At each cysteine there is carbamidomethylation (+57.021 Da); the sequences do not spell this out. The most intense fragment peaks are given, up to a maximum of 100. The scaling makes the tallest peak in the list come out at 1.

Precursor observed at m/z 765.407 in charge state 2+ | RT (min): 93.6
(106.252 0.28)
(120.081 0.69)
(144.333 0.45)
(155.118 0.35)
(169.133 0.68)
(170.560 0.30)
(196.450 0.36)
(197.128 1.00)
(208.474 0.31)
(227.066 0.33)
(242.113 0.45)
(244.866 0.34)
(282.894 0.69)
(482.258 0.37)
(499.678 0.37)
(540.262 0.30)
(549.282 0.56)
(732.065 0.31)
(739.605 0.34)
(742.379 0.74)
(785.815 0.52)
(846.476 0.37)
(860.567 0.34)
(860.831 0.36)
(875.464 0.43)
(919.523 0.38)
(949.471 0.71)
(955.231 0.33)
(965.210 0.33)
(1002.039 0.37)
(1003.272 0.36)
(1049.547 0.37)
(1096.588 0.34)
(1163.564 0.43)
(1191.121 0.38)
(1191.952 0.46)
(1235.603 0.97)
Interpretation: VPVADVSVVDLTCR, highly likely, 90%
Modified residues: only the fixed ones; Theoretical neutral mass: 1528.7919 Da; Matched intensity: 22%; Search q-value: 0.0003; Measured neutral mass: 1528.799 Da; Order not shown by the fragments: V1-P2, V3-A4, S7-D10, L11-R14
Fragment matches: 169.133 a2, 197.128 b2, 482.258 b5, 549.282 y4, 949.471 y8, 1163.564 y10

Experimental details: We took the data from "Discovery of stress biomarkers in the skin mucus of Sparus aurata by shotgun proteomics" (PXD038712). The sample material stems from Sparus aurata. Recorded for this sample: material: skin mucus; treatment: hypoxia. Cleavage enzyme: trypsin. Tandem mass spectra were obtained on Q Exactive.